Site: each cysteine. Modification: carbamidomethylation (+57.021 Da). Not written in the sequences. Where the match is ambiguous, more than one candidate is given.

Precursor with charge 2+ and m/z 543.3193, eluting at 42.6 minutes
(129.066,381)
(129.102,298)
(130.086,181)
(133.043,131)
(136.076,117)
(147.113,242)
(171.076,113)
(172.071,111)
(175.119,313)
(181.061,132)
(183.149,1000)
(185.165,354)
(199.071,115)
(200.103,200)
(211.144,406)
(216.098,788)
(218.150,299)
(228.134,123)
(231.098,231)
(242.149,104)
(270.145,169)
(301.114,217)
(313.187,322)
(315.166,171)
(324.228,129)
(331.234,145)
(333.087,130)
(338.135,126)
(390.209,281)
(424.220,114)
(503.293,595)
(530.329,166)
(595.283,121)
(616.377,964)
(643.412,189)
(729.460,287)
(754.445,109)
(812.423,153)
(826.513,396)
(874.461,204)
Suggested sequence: TNVQLAQLAK
Chance of being right: 0.99
Molecular formula: C47H84N14O15
Calculated mass: 1084.6241 Da
Intensity explained: 28%
Bond coverage: 7 of 9
Source protein: Exported protein (PMI1297, B4EVY8)
Location: 40-49
Measured neutral mass: 1084.624 Da
Marked peaks: {"129.102": "y1-H2O", "130.086": "y1-NH3", "147.113": "y1", "199.071": "b2-NH3", "216.098": "b2", "218.150": "y2", "313.187": "internal QLA", "315.166": "b3", "331.234": "y3", "530.329": "y5", "643.412": "y6", "754.445": "y7-NH3"}
Probable co-eluting peptide: EEPIIISQR, charge 2, m/z 542.80; its peaks: y1 175.119, y3 390.209, y4 503.293, y5 616.377, y6 729.460, y7 826.513

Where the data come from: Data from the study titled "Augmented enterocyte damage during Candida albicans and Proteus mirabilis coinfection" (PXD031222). The study's record names Candida albicans and Proteus mirabilis HI4320. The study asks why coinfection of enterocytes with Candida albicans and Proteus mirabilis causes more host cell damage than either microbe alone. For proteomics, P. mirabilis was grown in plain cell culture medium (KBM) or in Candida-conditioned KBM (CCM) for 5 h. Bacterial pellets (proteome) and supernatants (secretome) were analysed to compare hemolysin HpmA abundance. Sample conditions: strain: HI4320; medium: KBM cell culture medium; treatment: none (unconditioned medium); time: 5 h. The peptides result from digestion with trypsin. The instrument was Q Exactive HF.